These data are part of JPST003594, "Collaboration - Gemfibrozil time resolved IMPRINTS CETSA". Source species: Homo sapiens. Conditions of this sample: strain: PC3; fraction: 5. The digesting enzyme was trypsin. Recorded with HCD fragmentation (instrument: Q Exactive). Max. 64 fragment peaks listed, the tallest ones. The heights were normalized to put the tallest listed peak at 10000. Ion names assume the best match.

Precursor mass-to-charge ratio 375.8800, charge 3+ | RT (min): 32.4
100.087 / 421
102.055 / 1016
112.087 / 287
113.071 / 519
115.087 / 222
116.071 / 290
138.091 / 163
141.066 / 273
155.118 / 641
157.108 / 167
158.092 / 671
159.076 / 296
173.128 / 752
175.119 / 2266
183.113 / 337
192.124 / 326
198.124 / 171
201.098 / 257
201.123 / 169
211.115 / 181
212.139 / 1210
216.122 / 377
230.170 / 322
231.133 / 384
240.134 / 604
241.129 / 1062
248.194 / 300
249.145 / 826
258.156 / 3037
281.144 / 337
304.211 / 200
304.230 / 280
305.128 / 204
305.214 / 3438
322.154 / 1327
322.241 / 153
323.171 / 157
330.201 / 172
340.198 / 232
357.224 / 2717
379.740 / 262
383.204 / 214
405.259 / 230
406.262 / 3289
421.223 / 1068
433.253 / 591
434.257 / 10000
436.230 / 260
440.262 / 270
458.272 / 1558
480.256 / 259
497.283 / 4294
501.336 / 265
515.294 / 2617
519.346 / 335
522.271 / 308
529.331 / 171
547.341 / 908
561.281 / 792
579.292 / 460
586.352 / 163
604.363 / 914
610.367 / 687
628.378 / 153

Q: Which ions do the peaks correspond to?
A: {"y1 +R": 175.119, "y2 +M(ox)": 322.154, "y3 +V": 421.223, "y3^2": 211.115, "y4 +T": 522.271, "y5 +G": 579.292, "b1 +(tmtpro)-E": 434.257, "b2 +L": 547.341, "b3 +G": 604.363, "y1-H2O": 157.108, "y1-NH3": 158.092, "y2-CH4SO": 258.156, "y2-NH3": 305.128, "y3-CH4SO": 357.224, "y4-CH4SO": 458.272, "y5-CH4SO": 515.294, "y5-H2O": 561.281, "y5-H2O^2": 281.144, "y6-CH4SO": 628.378, "b2-H2O": 529.331, "b3-H2O": 586.352, "a1": 406.262, "a2": 519.346, "GT-H2O internal": 141.066, "GT internal": 159.076, "TV-CO internal": 173.128, "TV-H2O internal": 183.113, "TV internal": 201.123, "Imm-E": 102.055, "Imm-R-NH3": 112.087, "intact tag": 305.214}

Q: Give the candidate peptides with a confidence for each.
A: (tmtpro)-ELGTVM(ox)R [0.99]

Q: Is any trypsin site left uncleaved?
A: The peptide contains none.